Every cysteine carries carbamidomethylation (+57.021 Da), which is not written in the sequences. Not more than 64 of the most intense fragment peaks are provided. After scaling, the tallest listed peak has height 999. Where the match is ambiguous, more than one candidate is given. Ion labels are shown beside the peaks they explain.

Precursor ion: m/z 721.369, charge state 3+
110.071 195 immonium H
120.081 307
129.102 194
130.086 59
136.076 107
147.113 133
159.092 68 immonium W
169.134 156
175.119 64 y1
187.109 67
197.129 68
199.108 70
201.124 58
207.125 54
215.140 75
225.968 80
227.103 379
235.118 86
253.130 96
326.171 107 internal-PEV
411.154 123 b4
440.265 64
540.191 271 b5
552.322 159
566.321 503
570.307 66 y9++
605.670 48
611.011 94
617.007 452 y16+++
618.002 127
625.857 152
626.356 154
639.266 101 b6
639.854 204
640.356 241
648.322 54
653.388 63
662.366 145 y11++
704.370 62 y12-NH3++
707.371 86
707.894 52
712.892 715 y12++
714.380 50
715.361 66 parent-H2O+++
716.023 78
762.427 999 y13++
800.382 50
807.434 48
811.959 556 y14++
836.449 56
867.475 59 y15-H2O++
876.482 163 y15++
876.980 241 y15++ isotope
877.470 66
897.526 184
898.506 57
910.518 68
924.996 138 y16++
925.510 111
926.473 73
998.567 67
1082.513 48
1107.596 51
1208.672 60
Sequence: (pyro)-QSDPEVVTALTHRPWSLSR, probability 90%
Modifications: cyclisation to pyroglutamate on the N-terminus | Molecular formula: C95H148N28O30 | Backbone bonds with an ion: 8 of 18 | Stretches of unproven order: Q1-D3, A9-L10, T11-S18

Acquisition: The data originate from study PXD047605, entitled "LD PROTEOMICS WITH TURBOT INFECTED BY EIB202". The sample is from Scophthalmus maximus. Sample details: material: liver lipid droplets; time: 48 hours post-injection; treatment: PBS injection (control). Protein digestion was performed with trypsin. Which instrument and fragmentation? Q Exactive HF and HCD.